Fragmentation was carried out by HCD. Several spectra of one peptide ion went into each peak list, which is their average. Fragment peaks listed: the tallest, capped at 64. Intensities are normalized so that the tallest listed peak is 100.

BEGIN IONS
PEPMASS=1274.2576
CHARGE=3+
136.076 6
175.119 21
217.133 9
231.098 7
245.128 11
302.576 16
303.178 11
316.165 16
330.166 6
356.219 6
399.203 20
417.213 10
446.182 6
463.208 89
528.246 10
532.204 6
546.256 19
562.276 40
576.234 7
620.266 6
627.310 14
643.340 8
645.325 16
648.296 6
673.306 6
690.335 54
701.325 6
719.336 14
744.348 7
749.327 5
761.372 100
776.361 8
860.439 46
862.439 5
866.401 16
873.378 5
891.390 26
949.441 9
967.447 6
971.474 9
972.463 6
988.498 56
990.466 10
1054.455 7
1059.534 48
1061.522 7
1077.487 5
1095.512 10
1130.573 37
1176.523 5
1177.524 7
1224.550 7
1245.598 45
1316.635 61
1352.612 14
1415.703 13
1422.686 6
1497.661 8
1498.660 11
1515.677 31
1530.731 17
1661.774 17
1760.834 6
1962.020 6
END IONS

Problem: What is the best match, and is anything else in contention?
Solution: VTGFDQAFTQEQYPFATEVMDVADAAQVAQVC(cam)QR
Match confidence: 0.99

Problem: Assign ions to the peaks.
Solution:
ion	m/z
imm Y	136.076
y1	175.119
int. PF-28	217.133
int. TE	231.098
int. PF	245.128
y2	303.178
int. PFA	316.165
int. TEV	330.166
int. PFAT	417.213
y3-17	446.182
y3	463.208
int. PFATE	546.256
y4	562.276
int. PFATEV	645.325
b6	648.296
y5-17	673.306
y5	690.335
b7-18	701.325
b7	719.336
y6-17	744.348
y6	761.372
y7	860.439
b8	866.401
b9-18	949.441
b9	967.447
y8-17	971.474
y8-17+i	972.463
y8	988.498
y9	1059.534
b10	1095.512
y10	1130.573
b11	1224.550
y11	1245.598
y12	1316.635
b12	1352.612
y13	1415.703
b13-18	1497.661
b13-18+i	1498.660
b13	1515.677
y14	1530.731
y15	1661.774
y16	1760.834

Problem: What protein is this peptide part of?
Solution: 2,3-dihydro-2,3-dihydroxybenzoate dehydrogenase (entA, P15047), residues 32 to 65.

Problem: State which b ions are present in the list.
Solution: b6, b7, b8, b9, b10, b11, b12 and b13.